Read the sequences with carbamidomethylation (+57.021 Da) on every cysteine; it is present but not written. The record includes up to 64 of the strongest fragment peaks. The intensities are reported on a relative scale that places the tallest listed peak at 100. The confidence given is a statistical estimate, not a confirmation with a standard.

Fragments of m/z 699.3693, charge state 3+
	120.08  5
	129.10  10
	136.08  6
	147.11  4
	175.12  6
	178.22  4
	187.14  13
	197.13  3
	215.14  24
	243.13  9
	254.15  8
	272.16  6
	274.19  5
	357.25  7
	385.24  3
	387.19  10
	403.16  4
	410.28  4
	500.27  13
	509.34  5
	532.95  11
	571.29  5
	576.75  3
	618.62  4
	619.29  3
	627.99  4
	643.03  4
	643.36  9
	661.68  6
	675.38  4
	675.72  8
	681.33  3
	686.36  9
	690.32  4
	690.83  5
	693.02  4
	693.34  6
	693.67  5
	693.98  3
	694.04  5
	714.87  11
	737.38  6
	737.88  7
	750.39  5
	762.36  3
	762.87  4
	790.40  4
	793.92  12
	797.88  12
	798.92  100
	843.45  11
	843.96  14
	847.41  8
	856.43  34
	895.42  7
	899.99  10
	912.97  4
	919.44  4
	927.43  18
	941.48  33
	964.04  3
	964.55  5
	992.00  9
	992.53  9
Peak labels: y1 +R = 175.12; y2 +V = 274.19; y11^2+ = 686.36; y12^2+ +G = 714.87; y13^2+ +A = 750.39; y14^2+ +P = 798.92; y15^2+ +D = 856.43; y16^2+ +L = 912.97; y17^2+ +G = 941.48; y17^3+ = 627.99; y18^2+ +T = 992.00; b2 +IT = 215.14; b3 +G = 272.16; b4 +L = 385.24; b5 +D = 500.27; y14-NH3^2+ = 790.40; b2-H2O = 197.13; b3-H2O = 254.15; a2 = 187.14; a4 = 357.25; internal TGLD = 387.19; immonium F = 120.08
Candidate: ITGLDPAGPFFHNTPKEVR (high)
Chemical formula: C96H146N26O27
Theoretical neutral mass: 2095.0851 Da
Error: +0.5 ppm
Intensity explained: 54%
Backbone bonds with an ion: 10 of 18
Measured neutral mass: 2095.086 Da

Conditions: Sample details: run type: standard. Fragmentation method: HCD. The sample consists of synthetic peptides.